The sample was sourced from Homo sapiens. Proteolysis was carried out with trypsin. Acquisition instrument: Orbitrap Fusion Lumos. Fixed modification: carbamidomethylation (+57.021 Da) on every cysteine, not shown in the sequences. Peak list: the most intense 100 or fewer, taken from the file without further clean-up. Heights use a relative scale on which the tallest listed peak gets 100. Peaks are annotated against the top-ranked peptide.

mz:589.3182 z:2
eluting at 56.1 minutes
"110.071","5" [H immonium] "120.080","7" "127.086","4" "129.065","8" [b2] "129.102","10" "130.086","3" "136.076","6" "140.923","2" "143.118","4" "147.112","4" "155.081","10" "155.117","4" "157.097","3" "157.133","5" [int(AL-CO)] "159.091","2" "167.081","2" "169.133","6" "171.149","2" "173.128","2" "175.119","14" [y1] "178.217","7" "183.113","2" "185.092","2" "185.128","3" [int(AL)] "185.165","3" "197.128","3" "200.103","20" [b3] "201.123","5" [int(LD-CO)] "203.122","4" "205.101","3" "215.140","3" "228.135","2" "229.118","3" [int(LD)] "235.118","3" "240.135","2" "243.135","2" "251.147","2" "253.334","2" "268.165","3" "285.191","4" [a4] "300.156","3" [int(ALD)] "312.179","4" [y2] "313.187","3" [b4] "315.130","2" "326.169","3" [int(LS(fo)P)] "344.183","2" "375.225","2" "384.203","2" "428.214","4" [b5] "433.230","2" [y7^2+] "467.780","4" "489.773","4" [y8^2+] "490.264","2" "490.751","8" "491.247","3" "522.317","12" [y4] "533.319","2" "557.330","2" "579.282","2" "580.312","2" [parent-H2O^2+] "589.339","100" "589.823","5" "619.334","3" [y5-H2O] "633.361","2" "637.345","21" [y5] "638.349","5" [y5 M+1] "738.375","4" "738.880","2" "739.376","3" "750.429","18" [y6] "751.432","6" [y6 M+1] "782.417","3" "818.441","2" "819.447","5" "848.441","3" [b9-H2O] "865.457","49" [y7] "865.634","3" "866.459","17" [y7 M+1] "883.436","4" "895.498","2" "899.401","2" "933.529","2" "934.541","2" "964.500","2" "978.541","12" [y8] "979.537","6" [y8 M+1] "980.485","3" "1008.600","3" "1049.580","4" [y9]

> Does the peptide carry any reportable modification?
Yes. Present: formylation on S7.

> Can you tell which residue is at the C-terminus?
R, arginine.

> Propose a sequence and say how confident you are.
- GAALDLS(fo)PLHR (90%)

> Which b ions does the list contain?
b2, b3, b4 and b5.